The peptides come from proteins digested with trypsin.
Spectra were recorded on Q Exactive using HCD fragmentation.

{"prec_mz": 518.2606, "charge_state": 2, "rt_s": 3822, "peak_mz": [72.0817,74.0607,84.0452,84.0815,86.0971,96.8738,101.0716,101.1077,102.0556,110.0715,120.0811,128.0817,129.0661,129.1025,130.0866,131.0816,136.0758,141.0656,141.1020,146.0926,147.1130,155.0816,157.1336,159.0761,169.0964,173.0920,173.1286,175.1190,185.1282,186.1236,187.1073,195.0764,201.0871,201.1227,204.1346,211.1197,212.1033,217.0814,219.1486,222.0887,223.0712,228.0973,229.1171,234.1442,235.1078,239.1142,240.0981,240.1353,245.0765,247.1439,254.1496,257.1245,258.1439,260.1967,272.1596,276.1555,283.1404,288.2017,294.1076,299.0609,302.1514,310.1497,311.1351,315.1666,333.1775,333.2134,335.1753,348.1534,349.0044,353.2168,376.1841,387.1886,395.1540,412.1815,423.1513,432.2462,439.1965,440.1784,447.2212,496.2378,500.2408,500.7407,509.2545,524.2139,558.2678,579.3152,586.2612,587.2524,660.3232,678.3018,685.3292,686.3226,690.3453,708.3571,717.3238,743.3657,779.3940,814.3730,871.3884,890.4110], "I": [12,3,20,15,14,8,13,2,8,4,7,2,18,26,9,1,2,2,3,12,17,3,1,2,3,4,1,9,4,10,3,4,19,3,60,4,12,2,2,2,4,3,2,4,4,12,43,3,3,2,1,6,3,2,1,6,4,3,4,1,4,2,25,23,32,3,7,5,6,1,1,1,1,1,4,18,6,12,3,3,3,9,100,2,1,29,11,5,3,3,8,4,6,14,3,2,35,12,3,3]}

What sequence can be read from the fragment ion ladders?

The precursor at m/z 518.2606, charge 2+, has a neutral mass of 1034.507 Da.

y series, C-terminal end first, starting from the mass of water plus a proton (19.018):
y1 147.1130: +128.0952 = K
y2 204.1346: +57.0216 = G
y3 333.1775: +129.0429 = E
y4 432.2462: +99.0687 = V
y5 579.3152: +147.0690 = F
y6 708.3571: +129.0419 = E
y7 779.3940: +71.0369 = A
Going from the last y ion to the whole peptide (MH+): 256.12 = a mass that would fit Q + Q

Combined: <256.12>AEFVEGK. These steps give only the mass of each gap.

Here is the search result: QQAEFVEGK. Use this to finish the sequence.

256.12: QQ, 256.117 by calculation
Total: 1034.503 Da calculated, 1034.507 Da from the precursor.

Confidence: 99%
Interpreted peaks:
509.25  precursor-H2O++
204.13  y2
240.10  b2-NH3
779.39  y7
333.18  y3
579.32  y5
129.10  y1-H2O
311.14  b3-NH3
315.17  y3-H2O
84.05  immonium E-H2O
201.09  internal AE
432.25  y4
147.11  y1
84.08  immonium K-NH3
708.36  y6
101.07  a1
440.18  b4-NH3
814.37  b7-H2O
239.11  b2-H2O
72.08  immonium V
586.26  b5-H2O
186.12  y2-H2O
130.09  y1-NH3
102.06  immonium E
685.33  b6-H2O
120.08  immonium F
690.35  y6-H2O
257.12  b2
439.20  b4-H2O
587.25  b5-NH3
348.15  internal AEF
173.09  internal AE-CO
187.11  y2-NH3
871.39  b8-H2O
201.12  internal VE-CO
447.22  internal AEFV
310.15  b3-H2O
219.15  internal FV-CO
247.14  internal FV
101.11  immonium K
229.12  internal VE
376.18  internal EFV